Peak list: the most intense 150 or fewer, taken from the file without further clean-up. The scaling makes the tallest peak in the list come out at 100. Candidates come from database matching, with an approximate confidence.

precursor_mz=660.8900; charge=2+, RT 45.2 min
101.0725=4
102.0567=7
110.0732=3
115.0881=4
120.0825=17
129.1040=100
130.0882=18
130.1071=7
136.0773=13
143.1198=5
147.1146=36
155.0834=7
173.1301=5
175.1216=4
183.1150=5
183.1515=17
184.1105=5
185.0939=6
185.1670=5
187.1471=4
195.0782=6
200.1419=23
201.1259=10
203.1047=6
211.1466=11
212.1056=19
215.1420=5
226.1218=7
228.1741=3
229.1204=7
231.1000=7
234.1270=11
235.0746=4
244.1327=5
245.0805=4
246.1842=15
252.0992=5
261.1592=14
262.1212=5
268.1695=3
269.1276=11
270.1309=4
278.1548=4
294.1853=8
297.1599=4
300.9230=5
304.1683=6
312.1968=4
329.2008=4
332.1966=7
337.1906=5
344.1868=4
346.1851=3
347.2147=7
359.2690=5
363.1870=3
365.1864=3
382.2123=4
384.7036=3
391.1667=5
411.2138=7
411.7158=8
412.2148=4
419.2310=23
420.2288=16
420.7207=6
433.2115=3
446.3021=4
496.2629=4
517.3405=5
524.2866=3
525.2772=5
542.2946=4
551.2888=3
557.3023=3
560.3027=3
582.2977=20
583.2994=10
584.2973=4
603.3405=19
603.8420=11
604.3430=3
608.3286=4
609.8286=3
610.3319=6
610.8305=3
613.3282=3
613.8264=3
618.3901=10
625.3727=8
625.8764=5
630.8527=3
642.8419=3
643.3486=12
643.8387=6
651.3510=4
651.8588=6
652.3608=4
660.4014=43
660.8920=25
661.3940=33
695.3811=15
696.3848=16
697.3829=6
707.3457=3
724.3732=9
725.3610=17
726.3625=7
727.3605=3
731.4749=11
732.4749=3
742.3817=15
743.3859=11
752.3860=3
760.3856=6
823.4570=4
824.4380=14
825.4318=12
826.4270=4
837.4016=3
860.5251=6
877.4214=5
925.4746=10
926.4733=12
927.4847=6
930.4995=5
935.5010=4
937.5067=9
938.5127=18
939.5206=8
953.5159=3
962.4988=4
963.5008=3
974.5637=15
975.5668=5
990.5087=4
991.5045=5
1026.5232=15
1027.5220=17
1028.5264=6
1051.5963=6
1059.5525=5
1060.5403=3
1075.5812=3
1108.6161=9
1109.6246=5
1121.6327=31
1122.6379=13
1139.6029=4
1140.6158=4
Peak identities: 102.0567 [immonium E]; 120.0825 [immonium F]; 129.1040 [y1-H2O]; 130.0882 [y1-NH3]; 130.1071 [y1-H2O 13C]; 147.1146 [y1]; 183.1150 [b2-NH3]; 200.1419 [b2]; 228.1741 [y2-H2O]; 246.1842 [y2]; 329.2008 [b3-H2O]; 344.1868 [int. EIT]; 347.2147 [b3]; 359.2690 [y3]; 391.1667 [int. FNE]; 446.3021 [y4]; 517.3405 [y5]; 618.3901 [y6]; 625.3727 [y11(2+)]; 625.8764 [y11(2+) 13C]; 660.8920 [p(2+)]; 661.3940 [p(2+) 13C]; 731.4749 [y7]; 732.4749 [y7 13C]; 860.5251 [y8]; 962.4988 [b9]; 963.5008 [b9 13C]; 974.5637 [y9]; 975.5668 [y9 13C]; 1075.5812 [b10]; 1121.6327 [y10]; 1122.6379 [y10 13C]
First choice: AKFNEITASLVK (0.99)
Elemental formula: C60H101N15O18 | Calculated mass: 1319.7449 Da | Bonds covered: 11 of 11 | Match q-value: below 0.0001 | Order not fixed by the main ion series: none
Apparently also in the isolation window: NPGINYETALVK (2+, m/z 659.86): 212.1056 [b2]; 269.1276 [b3]; 382.2123 [b4]; 660.4014 [y6]; 937.5067 [y8]

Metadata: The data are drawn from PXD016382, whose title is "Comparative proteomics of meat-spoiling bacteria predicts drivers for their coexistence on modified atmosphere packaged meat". Recorded for this sample: material: bacterial cells; medium: meat simulation medium; time: exponential growth phase. For digestion, trypsin was used. Recorded with HCD fragmentation (instrument: Q Exactive HF-X).